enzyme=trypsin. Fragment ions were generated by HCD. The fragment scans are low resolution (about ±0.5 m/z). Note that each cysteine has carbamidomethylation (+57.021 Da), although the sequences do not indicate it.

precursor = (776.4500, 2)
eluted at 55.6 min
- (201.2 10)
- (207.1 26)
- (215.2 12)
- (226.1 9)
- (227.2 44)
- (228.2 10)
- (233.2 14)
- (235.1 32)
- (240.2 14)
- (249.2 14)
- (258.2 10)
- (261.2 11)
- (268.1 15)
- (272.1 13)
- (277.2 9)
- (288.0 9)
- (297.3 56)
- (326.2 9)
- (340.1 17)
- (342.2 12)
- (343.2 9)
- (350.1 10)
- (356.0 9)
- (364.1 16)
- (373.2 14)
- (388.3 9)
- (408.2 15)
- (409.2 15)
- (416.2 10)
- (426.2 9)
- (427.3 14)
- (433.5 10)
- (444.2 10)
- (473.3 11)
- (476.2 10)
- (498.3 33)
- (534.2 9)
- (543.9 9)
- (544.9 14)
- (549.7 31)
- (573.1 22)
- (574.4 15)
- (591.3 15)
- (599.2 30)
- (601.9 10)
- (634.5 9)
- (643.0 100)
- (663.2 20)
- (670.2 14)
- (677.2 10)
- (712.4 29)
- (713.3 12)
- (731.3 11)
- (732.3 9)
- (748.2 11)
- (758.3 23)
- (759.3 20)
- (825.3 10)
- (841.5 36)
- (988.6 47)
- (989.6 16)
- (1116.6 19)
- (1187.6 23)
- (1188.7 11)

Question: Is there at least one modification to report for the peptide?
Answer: No, none.

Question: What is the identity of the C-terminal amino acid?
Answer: R (arginine).

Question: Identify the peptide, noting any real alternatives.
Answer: GPIPAQFEITPILR
Conf.: 99%

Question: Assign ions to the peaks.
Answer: 240.2 is a3 | 268.1 is b3 | 288.0 is y2 | 408.2 is a5 | 498.3 is y4 | 599.2 is y5 | 643.0 is y11++ | 712.4 is y6 | 713.3 is y6 iso1 | 841.5 is y7 | 988.6 is y8 | 989.6 is y8 iso1 | 1116.6 is y9 | 1187.6 is y10 | 1188.7 is y10 iso1

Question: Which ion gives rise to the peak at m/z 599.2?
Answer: Ion y5 is the peak at m/z 599.2: the last 5 residues (TPILR), charge 1+.

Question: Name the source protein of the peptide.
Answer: Resolvase homolog YokA (yokA, O32006), residues 518 to 531.